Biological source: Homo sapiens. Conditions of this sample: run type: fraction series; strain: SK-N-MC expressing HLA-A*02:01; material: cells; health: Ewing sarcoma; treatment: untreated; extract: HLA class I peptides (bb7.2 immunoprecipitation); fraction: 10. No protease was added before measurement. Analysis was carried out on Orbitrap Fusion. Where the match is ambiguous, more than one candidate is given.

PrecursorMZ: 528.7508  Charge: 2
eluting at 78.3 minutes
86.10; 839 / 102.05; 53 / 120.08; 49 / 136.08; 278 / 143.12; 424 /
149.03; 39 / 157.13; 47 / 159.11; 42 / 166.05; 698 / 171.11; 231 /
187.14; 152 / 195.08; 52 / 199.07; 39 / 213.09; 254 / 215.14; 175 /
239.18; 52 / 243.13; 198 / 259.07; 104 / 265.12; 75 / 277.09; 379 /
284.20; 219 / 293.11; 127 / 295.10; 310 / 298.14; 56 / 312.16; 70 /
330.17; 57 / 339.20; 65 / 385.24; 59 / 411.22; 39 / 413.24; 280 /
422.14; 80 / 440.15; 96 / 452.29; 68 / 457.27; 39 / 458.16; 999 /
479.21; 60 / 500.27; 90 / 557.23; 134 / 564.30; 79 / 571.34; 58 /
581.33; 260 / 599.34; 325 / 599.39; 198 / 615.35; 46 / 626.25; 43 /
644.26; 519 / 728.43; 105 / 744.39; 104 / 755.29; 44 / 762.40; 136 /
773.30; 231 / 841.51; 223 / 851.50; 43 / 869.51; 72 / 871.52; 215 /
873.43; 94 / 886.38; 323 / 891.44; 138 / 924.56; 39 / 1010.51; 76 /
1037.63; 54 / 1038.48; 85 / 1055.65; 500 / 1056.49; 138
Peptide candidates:
- GLLESVYEM(ox) (prob. 0.99)
Chemical formula: C46H73N9O17S
Backbone bonds with an ion: 7 of 8
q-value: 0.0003
Source protein: DNA-dependent protein kinase catalytic subunit (PRKDC, P78527)
Protein positions: 1796-1804
Organism: Homo sapiens
Residues whose order the peaks leave open: G1-L2
Matched peaks: y(3) = 458.16, imm. L/I = 86.10, y(1) = 166.05, y(5) = 644.26, a(2) = 143.12, y(2)-H2O = 277.09, b(6) = 599.34, y(7) = 886.38, y(2) = 295.10, b(4) = 413.24, imm. Y = 136.08, b(6)-H2O = 581.33, b(2) = 171.11, y(6) = 773.30, b(3) = 284.20, internal-LE = 243.13, internal-LE-CO = 215.14, b(8) = 891.44, prec = 1056.49, b(7) = 762.40, y(4) = 557.23, internal-YE = 293.11, b(7)-H2O = 744.39, y(3)-H2O = 440.15, b(8)-H2O = 873.43, b(5) = 500.27, internal-YE-CO = 265.12, internal-LES-H2O = 312.16, internal-ESVY = 479.21, a(4) = 385.24, a(6) = 571.34, internal-LES = 330.17, imm. E = 102.05, y(6)-H2O = 755.29, y(5)-H2O = 626.25